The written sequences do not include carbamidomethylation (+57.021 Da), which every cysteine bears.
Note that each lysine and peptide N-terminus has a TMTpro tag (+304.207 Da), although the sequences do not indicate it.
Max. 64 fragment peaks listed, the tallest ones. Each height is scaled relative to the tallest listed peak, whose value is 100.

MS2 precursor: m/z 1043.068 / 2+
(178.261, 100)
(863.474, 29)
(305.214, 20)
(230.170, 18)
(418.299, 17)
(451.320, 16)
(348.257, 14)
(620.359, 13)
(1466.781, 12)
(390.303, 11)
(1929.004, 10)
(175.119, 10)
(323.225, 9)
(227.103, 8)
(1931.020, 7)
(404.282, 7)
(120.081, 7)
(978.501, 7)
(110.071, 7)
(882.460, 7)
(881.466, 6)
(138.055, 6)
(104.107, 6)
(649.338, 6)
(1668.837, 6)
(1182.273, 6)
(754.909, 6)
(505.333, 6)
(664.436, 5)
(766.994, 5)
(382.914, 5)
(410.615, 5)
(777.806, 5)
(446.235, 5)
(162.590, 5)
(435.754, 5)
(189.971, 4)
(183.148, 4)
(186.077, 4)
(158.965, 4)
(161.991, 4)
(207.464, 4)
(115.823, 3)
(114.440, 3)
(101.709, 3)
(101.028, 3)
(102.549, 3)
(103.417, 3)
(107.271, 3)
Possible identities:
  LSDFNIIDTLGVGGFGR (prob. 0.99)
Modified residues: only the fixed ones | Bond coverage: 8 of 16 | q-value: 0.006 | Observed mass: 2084.121 Da
Annotated peaks:
y1+: 175.119
y7+: 649.338
y9+: 863.474
y10+: 978.501
b1+: 418.299
b2+: 505.333
b3+: 620.359
b5+: 881.466
a1+: 390.303
imm F: 120.081
cleaved tag: 305.214

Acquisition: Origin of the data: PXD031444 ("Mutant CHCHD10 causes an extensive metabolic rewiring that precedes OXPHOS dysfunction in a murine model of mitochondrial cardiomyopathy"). Taxonomy: Mus musculus. The sample: material: heart. Proteolysis: trypsin. MS2 spectra: HCD, acquired on Orbitrap Fusion Lumos.